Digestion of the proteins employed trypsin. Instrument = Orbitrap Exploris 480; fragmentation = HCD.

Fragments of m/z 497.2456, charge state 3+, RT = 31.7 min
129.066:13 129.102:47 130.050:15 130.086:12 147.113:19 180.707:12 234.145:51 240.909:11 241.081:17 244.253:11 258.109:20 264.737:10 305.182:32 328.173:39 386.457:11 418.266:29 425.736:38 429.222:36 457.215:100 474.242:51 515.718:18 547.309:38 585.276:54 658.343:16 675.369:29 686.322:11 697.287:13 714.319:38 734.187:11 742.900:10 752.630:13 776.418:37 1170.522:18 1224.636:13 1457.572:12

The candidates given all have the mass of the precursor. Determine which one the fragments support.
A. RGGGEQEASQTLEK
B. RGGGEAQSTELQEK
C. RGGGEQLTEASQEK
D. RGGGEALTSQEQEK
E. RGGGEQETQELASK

E
Looking at matched b and y ions, we get 6 for A, 3 for B, 4 for C, 3 for D and 11 for E.

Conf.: 99%
Labelled peaks: 147.113 -> y1, 234.145 -> y2, 305.182 -> y3, 418.266 -> y4, 547.309 -> y5, 675.369 -> y6, 776.418 -> y7, 328.173 -> b4, 457.215 -> b5, 585.276 -> b6, 714.319 -> b7, 129.102 -> y1-H2O, 130.086 -> y1-NH3, 658.343 -> y6-NH3, 697.287 -> b7-NH3, 429.222 -> a5, 686.322 -> a7, 258.109 -> internal EQ